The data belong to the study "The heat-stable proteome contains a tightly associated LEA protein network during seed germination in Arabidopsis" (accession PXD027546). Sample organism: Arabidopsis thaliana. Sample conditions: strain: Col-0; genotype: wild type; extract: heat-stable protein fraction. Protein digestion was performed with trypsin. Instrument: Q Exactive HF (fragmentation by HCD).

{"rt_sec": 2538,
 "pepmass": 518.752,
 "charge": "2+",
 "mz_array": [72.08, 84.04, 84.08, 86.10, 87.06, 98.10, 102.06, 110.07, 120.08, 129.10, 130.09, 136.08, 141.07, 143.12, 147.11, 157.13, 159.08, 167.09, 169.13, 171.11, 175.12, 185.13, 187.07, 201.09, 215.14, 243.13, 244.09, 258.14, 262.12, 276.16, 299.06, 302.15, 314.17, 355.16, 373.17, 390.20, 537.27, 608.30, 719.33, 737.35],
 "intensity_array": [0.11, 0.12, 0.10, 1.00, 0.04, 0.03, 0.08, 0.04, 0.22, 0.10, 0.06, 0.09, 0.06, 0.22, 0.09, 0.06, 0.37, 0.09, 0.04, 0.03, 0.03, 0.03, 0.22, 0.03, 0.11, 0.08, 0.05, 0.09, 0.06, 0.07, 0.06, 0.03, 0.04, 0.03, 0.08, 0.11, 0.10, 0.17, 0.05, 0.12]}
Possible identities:
  DALEAFNEK	0.99
Calculated mass: 1035.4873 Da; Intensity explained: 81%; Bonds covered: 7 of 8; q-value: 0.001; Order not fixed by the main ion series: D1-A2
Marked peaks:
86.10  immonium L/I
159.08  a2
187.07  b2
120.08  immonium F
608.30  y5
84.04  immonium E-H2O
737.35  y6
215.14  internal LE-CO
390.20  y3
129.10  y1-H2O
537.27  y4
84.08  immonium K-NH3
147.11  y1
258.14  y2-H2O
373.17  y3-NH3
243.13  internal LE
102.06  immonium E
276.16  y2
157.13  internal AL-CO
262.12  internal FN
130.09  y1-NH3
719.33  y6-H2O
244.09  internal NE
87.06  immonium N
314.17  internal ALE
201.09  internal EA
185.13  internal AL